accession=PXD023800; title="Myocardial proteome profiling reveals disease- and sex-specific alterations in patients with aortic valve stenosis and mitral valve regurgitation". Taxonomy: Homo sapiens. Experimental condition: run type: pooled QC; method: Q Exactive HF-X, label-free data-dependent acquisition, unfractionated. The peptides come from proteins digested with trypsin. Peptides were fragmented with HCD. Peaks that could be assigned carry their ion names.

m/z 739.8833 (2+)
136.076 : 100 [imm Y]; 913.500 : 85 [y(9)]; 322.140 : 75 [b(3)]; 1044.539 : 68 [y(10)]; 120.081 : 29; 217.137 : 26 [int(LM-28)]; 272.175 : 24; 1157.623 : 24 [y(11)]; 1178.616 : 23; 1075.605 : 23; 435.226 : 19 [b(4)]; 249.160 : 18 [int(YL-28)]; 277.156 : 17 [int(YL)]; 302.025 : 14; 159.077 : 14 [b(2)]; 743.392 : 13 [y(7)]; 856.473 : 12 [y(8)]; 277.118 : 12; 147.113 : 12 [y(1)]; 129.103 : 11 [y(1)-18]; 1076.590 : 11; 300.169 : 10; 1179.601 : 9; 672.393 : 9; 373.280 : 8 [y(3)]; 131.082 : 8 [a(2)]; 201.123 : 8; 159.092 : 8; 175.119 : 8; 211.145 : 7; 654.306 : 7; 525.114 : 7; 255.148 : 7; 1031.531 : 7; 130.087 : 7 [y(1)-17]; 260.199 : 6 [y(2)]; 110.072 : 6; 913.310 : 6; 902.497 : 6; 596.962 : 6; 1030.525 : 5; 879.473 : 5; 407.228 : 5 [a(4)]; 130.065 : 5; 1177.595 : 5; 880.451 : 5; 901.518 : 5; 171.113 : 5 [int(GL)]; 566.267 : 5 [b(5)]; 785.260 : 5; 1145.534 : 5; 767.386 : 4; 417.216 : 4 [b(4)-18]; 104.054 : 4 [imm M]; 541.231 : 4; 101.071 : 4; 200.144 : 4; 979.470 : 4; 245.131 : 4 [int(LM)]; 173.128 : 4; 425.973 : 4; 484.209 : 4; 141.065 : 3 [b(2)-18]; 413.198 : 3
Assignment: SAYLMGLN(-nh3)SADLLK
Confidence: 70%
Lower-ranked matches: none of these (prob. 30%)
Neutral mass: 1477.752 Da